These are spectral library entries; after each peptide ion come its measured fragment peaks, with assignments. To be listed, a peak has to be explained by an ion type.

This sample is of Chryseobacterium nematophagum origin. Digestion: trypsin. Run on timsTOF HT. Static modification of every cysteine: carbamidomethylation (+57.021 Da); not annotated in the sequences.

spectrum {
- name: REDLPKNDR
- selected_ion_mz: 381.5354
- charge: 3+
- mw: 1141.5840
#mz  rel_int  assignment
273.118  1  y(2)-NH3
286.151  4  b(2)
290.147  2  y(2)
383.167  1  b(3)-H2O
384.151  7  b(3)-NH3
387.162  5  y(3)-NH3
401.178  100  b(3)
404.189  28  y(3)
455.224  1  int. PKND
486.269  7  a(4)
497.231  3  b(4)-NH3
514.261  40  b(4)
532.284  43  y(4)
611.311  7  b(5)
629.338  38  y(5)
739.408  1  b(6)
1142.594  2  precursor
}
Conf.: 99%

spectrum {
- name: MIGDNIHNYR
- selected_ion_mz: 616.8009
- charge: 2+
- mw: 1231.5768
#mz  rel_int  assignment
217.139  2  a(2)
245.131  2  b(2)
452.226  15  y(3)
514.196  2  b(5)-NH3
542.765  2  y(9)-NH3++
551.277  17  y(9)++
572.256  3  y(4)-NH3
589.284  36  y(4)
702.367  13  y(5)
753.376  2  a(7)
781.358  2  b(7)
799.384  2  y(6)-NH3
816.411  19  y(6)
931.444  11  y(7)
970.449  2  y(8)-H2O
971.435  10  y(8)-NH3
988.462  100  y(8)
1101.544  10  y(9)
}
Conf.: 99%